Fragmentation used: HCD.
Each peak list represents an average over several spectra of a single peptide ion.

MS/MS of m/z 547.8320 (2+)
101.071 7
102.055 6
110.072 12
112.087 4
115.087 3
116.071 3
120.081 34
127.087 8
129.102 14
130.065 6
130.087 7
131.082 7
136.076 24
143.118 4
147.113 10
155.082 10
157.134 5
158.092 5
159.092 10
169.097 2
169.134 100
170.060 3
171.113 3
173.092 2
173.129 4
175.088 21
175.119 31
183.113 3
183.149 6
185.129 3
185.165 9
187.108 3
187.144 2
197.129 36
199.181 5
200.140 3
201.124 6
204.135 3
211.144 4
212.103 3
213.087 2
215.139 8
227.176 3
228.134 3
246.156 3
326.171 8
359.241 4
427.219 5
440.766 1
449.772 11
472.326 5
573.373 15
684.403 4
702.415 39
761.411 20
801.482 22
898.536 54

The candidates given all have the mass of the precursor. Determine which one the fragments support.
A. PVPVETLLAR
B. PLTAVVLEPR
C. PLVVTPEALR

The peptide is PVPVETLLAR (A).

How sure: confident
Matched peaks:
y1	175.119
y2	246.156
y3	359.241
y4	472.326
y5	573.373
y6	702.415
y7	801.482
y8	898.536
y8^2	449.772
b2	197.129
y1-17	158.092
y6-18	684.403
y8-18^2	440.766
a2	169.134
internal LA-28	157.134
internal LA	185.129
internal TL-28	187.144
internal LL-28	199.181
internal TL	215.139
internal LL	227.176
internal PVE	326.171
internal PVET	427.219
imm. E	102.055
imm. R-17	112.087